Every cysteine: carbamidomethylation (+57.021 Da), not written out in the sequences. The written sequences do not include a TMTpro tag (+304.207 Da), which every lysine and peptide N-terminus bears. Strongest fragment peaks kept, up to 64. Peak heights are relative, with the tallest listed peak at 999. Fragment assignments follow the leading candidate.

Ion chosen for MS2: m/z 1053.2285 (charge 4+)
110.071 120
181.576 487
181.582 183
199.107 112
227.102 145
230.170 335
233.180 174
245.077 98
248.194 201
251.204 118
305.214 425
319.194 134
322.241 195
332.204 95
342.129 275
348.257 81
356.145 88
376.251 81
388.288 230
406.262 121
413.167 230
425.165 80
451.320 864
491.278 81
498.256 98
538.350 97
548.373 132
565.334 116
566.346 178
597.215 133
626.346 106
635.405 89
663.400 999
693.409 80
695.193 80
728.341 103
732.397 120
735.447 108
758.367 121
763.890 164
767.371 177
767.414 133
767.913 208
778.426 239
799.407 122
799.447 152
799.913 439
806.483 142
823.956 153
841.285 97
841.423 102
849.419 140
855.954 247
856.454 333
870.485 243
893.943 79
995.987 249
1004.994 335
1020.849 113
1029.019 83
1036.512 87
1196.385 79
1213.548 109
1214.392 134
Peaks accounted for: y1 +K at 451.32; y2 +D at 566.35; y3 +P at 663.40; y3++ at 332.20; y4 +D at 778.43; y6 +EE at 1036.51; b2 +M(ox)L at 565.33; b4 +PH at 799.45; b5 +A at 870.49; b9++ at 626.35; b11++ +M(ox)Q at 763.89; b12++ +A at 799.41; b13++ +I at 855.95; b4-CH4SO at 735.45; b5-CH4SO at 806.48; int. PED at 342.13; int. PEE at 356.15; int. PEDA at 413.17; int. PEES(ph)GD at 695.19; Imm-H at 110.07; intact tag at 305.21; b13++ iso1 at 856.45
Top candidate: M(ox)LPHAPGVQM(ox)QAIPEDAIPEES(ph)GDEDEEDPDK
Match probability: 90%
Could also be: -
Modified residues: oxidation on M1, oxidation on M10 and phosphorylation on S22
Intensity explained: 46%
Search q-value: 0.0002
Protein match: Histone deacetylase 1 (Hdac1, O09106)
Location: 372-403
Taxon: Mus musculus
Observed mass: 4208.885 Da
Order not fixed by the main ion series: M1-L2, P3-H4, P6-Q9, M10-Q11, P14-D26

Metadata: The sample material stems from Mus musculus. The sample: material: bone marrow-derived macrophages. The digesting enzyme was trypsin. MS/MS on Orbitrap Eclipse, fragmentation by HCD.